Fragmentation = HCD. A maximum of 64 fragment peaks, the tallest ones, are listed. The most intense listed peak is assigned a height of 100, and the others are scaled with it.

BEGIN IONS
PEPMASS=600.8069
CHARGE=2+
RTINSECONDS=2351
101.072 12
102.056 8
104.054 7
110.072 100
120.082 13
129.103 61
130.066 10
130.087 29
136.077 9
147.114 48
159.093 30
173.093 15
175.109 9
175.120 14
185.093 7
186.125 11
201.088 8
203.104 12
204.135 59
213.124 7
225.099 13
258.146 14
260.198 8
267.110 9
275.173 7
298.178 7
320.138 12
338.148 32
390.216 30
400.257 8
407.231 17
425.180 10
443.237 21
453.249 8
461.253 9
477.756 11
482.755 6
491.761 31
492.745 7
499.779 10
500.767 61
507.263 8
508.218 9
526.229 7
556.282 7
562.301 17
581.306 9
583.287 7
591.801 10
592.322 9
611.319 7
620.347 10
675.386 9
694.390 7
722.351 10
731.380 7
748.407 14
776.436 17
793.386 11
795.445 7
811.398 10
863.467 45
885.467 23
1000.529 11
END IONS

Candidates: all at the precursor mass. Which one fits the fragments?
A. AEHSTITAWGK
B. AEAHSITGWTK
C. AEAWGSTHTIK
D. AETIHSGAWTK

A, sequence AEHSTITAWGK. Ion types: b and y; matched: 15 for A, 4 for B, 5 for C and 5 for D.

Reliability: secure, 99%
Fragment matches: {"102.06": "imm. E", "110.07": "imm. H", "129.10": "y1-H2O", "130.09": "y1-NH3", "147.11": "y1", "159.09": "imm. W", "173.09": "a2", "186.13": "y2-H2O", "201.09": "b2", "204.14": "y2", "225.10": "internal HS", "267.11": "internal EH", "320.14": "b3-H2O", "338.15": "b3", "390.22": "y3", "425.18": "b4", "461.25": "y4", "491.76": "y9-H2O++", "500.77": "y9++", "508.22": "b5-H2O", "526.23": "b5", "556.28": "y10-H2O++", "562.30": "y5", "591.80": "precursor-H2O++", "675.39": "y6", "722.35": "b7-H2O", "776.44": "y7", "793.39": "b8-H2O", "811.40": "b8", "863.47": "y8", "1000.53": "y9"}